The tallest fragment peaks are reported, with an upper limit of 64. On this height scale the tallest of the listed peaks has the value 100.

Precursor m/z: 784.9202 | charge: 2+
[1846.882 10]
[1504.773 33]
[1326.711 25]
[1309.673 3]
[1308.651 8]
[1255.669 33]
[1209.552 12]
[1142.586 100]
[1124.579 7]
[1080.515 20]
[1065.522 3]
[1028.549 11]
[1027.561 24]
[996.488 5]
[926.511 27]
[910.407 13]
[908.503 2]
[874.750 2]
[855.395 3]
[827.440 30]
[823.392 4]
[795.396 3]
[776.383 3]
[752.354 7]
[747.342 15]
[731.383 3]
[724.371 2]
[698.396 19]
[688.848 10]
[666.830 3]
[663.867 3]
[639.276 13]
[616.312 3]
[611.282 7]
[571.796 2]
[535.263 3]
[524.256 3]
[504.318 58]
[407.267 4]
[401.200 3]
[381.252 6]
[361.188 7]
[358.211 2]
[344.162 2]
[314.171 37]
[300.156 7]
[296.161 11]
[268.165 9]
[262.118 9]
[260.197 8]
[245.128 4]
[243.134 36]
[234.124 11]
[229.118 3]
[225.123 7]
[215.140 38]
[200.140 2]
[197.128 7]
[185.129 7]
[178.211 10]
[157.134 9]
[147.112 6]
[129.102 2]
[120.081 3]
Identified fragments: y(1) +K (147.112) | y(2) +L (260.197) | y(3) +F (407.267) | y(4) +P (504.318) | y(6) +GH (698.396) | y(7) +E (827.440) | y(8) +V (926.511) | y(9) +T (1027.561) | y(10) +D (1142.586) | y(10)++ (571.796) | y(11) +I (1255.669) | y(12) +A (1326.711) | b(2) +EL (243.134) | b(3) +A (314.171) | b(10) (1065.522) | y(1)-H2O (129.102) | y(8)-H2O (908.503) | y(10)-H2O (1124.579) | y(12)-NH3 (1309.673) | b(2)-H2O (225.123) | b(3)-H2O (296.161) | b(10)-H2O++ (524.256) | a(2) (215.140) | internal LA-CO (157.134) | internal LA (185.129) | internal ID (229.118) | internal PF (245.128) | internal AID (300.156) | internal PFL (358.211) | internal AIDT (401.200) | imm. F (120.081)
Candidates:
- ELAIDTVEGHPFLK - 0.99
Modified residues: none
Chemical formula: C72H113N17O22
Monoisotopic mass: 1567.8246 Da
Error: +0.8 ppm
Measured neutral mass: 1567.826 Da
Residues whose order the peaks leave open: E1-L2, G9-H10

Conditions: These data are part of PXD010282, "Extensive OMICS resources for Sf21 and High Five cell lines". Organisms in this study: Spodoptera frugiperda and Trichoplusia ni. Experimental condition: strain: High Five; material: cells; extract: tryptic peptides, high pH reversed-phase prefractionated; method: MaxQuant Andromeda peak list, HCD FTMS. Digestion enzyme: trypsin. Fragments with a clear isotope pattern were recalculated as singly charged ions.